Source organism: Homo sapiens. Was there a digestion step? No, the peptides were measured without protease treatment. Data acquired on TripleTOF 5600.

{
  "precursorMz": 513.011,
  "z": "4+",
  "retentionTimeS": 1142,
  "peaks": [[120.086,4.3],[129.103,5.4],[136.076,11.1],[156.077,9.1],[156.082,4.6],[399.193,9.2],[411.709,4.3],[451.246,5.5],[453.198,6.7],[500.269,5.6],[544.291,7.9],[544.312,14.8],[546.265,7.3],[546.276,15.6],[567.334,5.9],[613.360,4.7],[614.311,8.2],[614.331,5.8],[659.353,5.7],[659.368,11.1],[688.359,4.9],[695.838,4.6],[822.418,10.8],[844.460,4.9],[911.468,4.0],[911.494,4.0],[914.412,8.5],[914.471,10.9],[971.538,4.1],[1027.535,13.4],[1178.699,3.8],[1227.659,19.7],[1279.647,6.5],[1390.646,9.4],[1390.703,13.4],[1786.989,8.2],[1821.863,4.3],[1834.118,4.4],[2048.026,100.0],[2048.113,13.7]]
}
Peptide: RKMGAPESGLAEYLFDKH, very likely
Chemical formula: C91H141N25O27S; Calculated monoisotopic mass: 2048.0149 Da; Matched intensity: 31%; Backbone bonds with an ion: 8 of 17; Neutral mass: 2048.015 Da; Order not shown by the fragments: R1-A5, P6-E7, S8-L10, A11-E12, D16-K17
Assignments:
| m/z | ion |
|---|---|
| 136.076 | imm(Y) |
| 156.077 | y1 |
| 399.193 | y3 |
| 411.709 | y6++ |
| 544.312 | b5 |
| 546.265 | y4 |
| 614.311 | b12++ |
| 659.353 | y5 |
| 695.838 | b13++ |
| 822.418 | y6 |
| 1027.535 | b10 |
| 1279.647 | y11 |
| 1390.646 | y12-H2O |
| 1390.703 | b13 |